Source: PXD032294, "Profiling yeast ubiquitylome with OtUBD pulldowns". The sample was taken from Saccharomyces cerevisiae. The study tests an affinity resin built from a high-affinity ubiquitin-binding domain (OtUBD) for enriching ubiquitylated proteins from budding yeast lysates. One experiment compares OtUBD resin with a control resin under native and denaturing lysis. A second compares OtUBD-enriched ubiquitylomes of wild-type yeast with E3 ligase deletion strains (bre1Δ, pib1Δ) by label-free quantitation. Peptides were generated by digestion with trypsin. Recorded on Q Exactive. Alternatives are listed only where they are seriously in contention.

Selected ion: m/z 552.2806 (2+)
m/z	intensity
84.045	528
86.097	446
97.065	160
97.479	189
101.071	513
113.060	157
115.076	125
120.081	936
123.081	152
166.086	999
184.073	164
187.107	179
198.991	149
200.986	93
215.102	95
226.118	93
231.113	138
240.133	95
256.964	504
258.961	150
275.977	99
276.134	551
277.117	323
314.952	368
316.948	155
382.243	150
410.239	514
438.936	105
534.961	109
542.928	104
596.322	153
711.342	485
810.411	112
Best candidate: GPAALWDVQF - almost certain, 99%
Modified residues: none; Share of listed intensity explained: 68%; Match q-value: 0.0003; Source protein: Actin-like protein ARP9 (ARP9, Q05123); Residues: 458-467; Species: Saccharomyces cerevisiae; Measured neutral mass: 1102.547 Da; Order not fixed by the main ion series: G1-A3, A4-L5
Assignments: y1 +F = 166.086 | b3 +GPA = 226.118 | b5 +AL = 410.239 | b6 +W = 596.322 | b7 +D = 711.342 | b8 +V = 810.411 | y2-H2O = 276.134 | y2-NH3 = 277.117 | a5 = 382.243 | int DV-CO = 187.107 | int DV = 215.102 | int PAA = 240.133 | immonium Q-NH3 = 84.045 | immonium L/I = 86.097 | immonium Q = 101.071 | immonium F = 120.081